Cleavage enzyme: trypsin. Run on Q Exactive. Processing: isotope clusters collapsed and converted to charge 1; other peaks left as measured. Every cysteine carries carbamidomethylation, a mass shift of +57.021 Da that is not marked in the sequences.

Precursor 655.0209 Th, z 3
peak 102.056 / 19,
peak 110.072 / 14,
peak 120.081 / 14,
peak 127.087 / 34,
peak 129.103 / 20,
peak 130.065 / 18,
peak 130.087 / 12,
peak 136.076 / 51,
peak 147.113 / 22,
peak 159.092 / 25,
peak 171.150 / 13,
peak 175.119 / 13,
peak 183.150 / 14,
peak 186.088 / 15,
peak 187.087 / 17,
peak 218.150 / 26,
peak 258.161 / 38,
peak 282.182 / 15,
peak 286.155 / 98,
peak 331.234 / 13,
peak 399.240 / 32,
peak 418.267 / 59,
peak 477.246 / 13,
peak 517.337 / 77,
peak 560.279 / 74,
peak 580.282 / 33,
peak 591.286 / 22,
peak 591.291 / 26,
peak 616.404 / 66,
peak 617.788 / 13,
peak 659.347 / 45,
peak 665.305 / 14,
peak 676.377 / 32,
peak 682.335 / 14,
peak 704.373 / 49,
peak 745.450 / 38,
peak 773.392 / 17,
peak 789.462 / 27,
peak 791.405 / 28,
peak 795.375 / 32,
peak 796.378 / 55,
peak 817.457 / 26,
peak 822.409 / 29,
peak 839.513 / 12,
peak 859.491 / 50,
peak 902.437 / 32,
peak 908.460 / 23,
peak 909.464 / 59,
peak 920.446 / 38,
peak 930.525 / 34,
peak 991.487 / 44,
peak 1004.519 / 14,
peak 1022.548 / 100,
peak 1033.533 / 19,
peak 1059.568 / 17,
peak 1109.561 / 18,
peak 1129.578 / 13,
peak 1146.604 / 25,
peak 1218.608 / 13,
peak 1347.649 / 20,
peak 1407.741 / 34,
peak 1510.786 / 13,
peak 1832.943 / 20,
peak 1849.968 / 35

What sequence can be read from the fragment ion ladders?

The precursor at m/z 655.0209 with charge 3+ has a neutral mass of 1962.041 Da.

Reading the y ions from the C-terminus, with water plus a proton (19.018) as the start:
y1 147.113: +128.095 = K
y2 218.150: +71.037 = A
y3 331.234: +113.084 = L/I
y4 418.267: +87.033 = S
y5 517.337: +99.070 = V
y6 616.404: +99.067 = V
y7 745.450: +129.046 = E
y8 859.491: +114.041 = N
y9 930.525: +71.034 = A
y10 1059.568: +129.043 = E
y11 1146.604: +87.036 = S
y ion 1510.786: +364.182 = residues not identified by this step
y ion 1849.968: +339.182 = residues not identified by this step
From the final y ion to the full peptide (MH+): 113.08 = L/I

b-ion ladder, read starting at the N-terminus, from a single proton (1.007):
b ion 704.373: +703.366 = residues not identified by this step
b ion 817.457: +113.084 = L/I
b ion 1033.533: +216.076 = possibly D + T, or E + S
b ion 1218.608: +185.075 = possibly A + N, or G + Q
b ion 1347.649: +129.041 = E

Across the two ladders, b 704.373 to the complement of y 1510.786: 251.10 = possibly H + N

What the steps support is L<339.182><251.10>LSEANEVVSLAK; they leave the rest open. Read L as L or I.

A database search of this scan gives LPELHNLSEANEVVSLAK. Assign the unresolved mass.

PEL weighs 339.179, for the gap of 339.182.
HN weighs 251.102, for the gap of 251.10.
Calculated mass 1962.042 Da; observed 1962.041 Da.

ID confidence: confident, 99%
Marked peaks: 102.056 -> imm E, 110.072 -> imm H, 129.103 -> y1-H2O, 130.087 -> y1-NH3, 147.113 -> y1, 183.150 -> a2, 218.150 -> y2, 331.234 -> y3, 418.267 -> y4, 477.246 -> int PELH, 517.337 -> y5, 591.291 -> int PELHN, 616.404 -> y6, 676.377 -> a6, 704.373 -> b6, 745.450 -> y7, 789.462 -> a7, 817.457 -> b7, 859.491 -> y8, 930.525 -> y9, 1033.533 -> b9, 1059.568 -> y10, 1129.578 -> y11-NH3, 1146.604 -> y11, 1218.608 -> b11, 1347.649 -> b12, 1510.786 -> y14, 1832.943 -> y17-NH3, 1849.968 -> y17